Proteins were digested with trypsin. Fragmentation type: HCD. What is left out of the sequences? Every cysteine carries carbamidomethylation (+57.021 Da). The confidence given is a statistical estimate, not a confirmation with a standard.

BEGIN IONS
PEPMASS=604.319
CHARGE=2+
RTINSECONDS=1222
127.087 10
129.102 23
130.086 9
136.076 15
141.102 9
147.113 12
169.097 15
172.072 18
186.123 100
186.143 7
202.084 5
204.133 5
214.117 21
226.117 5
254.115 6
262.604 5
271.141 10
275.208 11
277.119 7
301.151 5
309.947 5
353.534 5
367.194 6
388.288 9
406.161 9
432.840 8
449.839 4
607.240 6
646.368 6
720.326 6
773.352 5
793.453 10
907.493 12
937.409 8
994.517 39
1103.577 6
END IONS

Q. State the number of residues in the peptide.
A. Peptide length = 10 residues.

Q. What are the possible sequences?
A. NVSNFEEIKK 99%

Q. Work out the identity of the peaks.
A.
129.102  y1-H2O
130.086  y1-NH3
147.113  y1
186.123  a2
202.084  int(SN)
214.117  b2
275.208  y2
277.119  int(FE)
301.151  b3
388.288  y3
406.161  int(FEE)
646.368  y5
793.453  y6
907.493  y7
994.517  y8

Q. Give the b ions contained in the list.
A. b2 and b3.

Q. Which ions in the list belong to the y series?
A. y1, y2, y3, y5, y6, y7 and y8.

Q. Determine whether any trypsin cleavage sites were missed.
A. Yes, 1; the enzyme did not cut after K9.